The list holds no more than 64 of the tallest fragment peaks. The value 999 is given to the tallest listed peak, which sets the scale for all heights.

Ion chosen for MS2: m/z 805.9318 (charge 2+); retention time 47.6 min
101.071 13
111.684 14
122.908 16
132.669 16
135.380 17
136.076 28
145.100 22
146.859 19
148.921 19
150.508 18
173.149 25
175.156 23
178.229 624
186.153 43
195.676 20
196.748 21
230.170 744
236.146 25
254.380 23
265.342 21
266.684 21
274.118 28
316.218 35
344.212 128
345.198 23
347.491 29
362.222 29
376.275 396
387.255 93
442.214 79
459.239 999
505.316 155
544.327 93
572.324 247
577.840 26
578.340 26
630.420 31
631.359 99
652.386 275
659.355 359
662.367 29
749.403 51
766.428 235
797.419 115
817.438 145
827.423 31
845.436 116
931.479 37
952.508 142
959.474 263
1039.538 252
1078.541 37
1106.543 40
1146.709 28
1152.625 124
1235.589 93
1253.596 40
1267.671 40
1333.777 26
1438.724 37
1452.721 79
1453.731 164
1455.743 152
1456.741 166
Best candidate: [TMT6plex]-NDISWNFEK[TMT6plex] (confidence 99%)
Modified residues: a TMT 6/10/11-plex tag on the N-terminus and a TMT 6/10/11-plex tag on K9
Formula: C68[13C]8H113N15[15N]2O21
Calculated monoisotopic mass: 1609.8506 Da
Mass error: -1.0 ppm
Matched intensity: 72%
Bond coverage: 8 of 8
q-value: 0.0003
Protein: Glutathione peroxidase 1 (Gpx1, P04041)
Location: 156-164
Neutral mass: 1609.849 Da
Ion assignments: tag ion at 230.170, int(SW) at 274.118, a1 at 316.218, b1 at 344.212, y1 at 376.275, b2-NH3 at 442.214, b2 at 459.239, y2 at 505.316, a3 at 544.327, b3 at 572.324, a4 at 631.359, y3 at 652.386, b4 at 659.355, y4-NH3 at 749.403, y4 at 766.428, precursor-NH3 2+ at 797.419, a5 at 817.438, b5-H2O at 827.423, b5 at 845.436, a6 at 931.479, y5 at 952.508, b6 at 959.474, y6 at 1039.538, b7 at 1106.543, y7 at 1152.625, b8 at 1235.589

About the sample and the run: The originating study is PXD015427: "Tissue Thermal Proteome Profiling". organism=Rattus norvegicus. Peptides were produced with trypsin as the protease. Recorded with HCD fragmentation (instrument: Q Exactive).